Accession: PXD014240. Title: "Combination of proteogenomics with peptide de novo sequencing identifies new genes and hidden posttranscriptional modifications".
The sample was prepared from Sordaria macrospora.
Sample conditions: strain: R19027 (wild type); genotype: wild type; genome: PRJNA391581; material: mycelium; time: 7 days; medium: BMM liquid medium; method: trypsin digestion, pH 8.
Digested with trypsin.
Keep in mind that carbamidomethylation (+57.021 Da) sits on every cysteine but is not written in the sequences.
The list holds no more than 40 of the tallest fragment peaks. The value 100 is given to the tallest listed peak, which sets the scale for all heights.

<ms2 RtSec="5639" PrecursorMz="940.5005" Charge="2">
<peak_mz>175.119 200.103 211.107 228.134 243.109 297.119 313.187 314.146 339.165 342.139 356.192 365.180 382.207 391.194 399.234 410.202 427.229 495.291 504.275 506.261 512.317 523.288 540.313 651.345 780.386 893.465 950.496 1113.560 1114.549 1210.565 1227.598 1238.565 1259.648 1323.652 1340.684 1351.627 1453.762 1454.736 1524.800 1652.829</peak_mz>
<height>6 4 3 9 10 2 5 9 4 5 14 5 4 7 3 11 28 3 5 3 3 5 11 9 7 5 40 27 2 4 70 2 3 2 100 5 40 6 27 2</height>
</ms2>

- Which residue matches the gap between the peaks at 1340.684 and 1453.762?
  The spacing of 113.078 matches leucine or isoleucine (L/I), whose residue mass is 113.084.

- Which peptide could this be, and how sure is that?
  LNQAIINYGLEFLSER
Probability correct: 0.99

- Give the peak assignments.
  175.119 y1; 391.194 y3; 504.275 y4; 651.345 y5; 780.386 y6; 893.465 y7; 950.496 y8; 1113.560 y9; 1227.598 y10; 1340.684 y11; 1453.762 y12; 1524.800 y13; 228.134 b2; 356.192 b3; 427.229 b4; 540.313 b5; 1210.565 y10-17; 1323.652 y11-17; 211.107 b2-17; 339.165 b3-17; 410.202 b4-17; 523.288 b5-17; 399.234 a4; 512.317 a5; 200.103 internal-QA; 243.109 internal-NQ; 313.187 internal-QAI; 314.146 internal-NQA

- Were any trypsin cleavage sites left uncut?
  Count: 0.

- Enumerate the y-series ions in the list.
  y1, y3, y4, y5, y6, y7, y8, y9, y10, y11, y12 and y13.